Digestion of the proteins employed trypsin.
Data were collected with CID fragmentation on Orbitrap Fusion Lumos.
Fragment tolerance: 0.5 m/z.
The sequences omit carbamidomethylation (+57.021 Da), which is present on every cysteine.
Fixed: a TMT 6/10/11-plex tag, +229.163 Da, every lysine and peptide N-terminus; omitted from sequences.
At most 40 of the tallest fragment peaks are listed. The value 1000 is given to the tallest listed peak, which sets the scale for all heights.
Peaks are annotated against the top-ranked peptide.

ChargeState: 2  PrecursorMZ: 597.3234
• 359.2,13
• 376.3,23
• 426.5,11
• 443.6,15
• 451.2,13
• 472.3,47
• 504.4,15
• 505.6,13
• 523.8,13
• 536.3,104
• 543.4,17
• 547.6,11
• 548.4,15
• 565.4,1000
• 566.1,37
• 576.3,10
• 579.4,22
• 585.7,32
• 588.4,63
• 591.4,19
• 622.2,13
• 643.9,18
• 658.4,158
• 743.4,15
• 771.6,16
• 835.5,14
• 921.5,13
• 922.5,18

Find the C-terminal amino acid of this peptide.
R (arginine).

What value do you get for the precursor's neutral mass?
Multiplying (m/z − 1.00728) by 2 gives a neutral mass of 1192.632 Da.

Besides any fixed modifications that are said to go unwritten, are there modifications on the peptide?
Yes. Modification(s): oxidation on M6.

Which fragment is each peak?
y4 536.3
b2 +EL 472.3
b4 +AD 658.4
p-H2O++ 588.4

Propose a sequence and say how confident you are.
ELADLM(ox)TR (99%)

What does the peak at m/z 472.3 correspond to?
Peak at m/z 472.3, assigned b2: the first 2 residues (EL), charge 1+.

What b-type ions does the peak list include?
b2 and b4.

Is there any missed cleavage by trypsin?
Missed cleavages: none.

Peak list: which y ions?
y4.